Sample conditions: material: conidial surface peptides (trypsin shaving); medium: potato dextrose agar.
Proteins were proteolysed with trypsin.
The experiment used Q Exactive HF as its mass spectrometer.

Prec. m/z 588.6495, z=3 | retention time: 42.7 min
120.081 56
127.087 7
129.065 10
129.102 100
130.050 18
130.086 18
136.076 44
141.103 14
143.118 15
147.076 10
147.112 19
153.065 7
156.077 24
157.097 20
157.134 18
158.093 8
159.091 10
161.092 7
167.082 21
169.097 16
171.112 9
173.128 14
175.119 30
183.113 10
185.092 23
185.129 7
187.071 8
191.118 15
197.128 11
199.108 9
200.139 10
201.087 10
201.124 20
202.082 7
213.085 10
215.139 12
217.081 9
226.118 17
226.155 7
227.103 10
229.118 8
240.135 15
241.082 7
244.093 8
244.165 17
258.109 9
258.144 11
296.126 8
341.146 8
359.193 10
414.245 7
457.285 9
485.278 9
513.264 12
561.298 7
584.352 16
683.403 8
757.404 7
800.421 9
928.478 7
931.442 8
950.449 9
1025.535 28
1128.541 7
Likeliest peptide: AIQEPSLPQDVEPKGR
Posterior probability: 90%
Competing matches: none
Mods: none; Molecular formula: C76H126N22O26; Calculated mass: 1762.9214 Da; Precursor mass error: +3.0 ppm; Share of listed intensity explained: 15%; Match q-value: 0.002; Protein match: Bromo domain-containing protein (NFIA_087570, A1DHE4); Precursor neutral mass: 1762.927 Da
Fragment assignments:
- y1, 175.12
- y9, 1025.54
- a2, 157.13
- y9(2+), 513.26
- y7, 800.42
- y4, 457.29
- y1-17, 158.09
- y10-17(2+), 561.30
- b2, 185.13
- y8, 928.48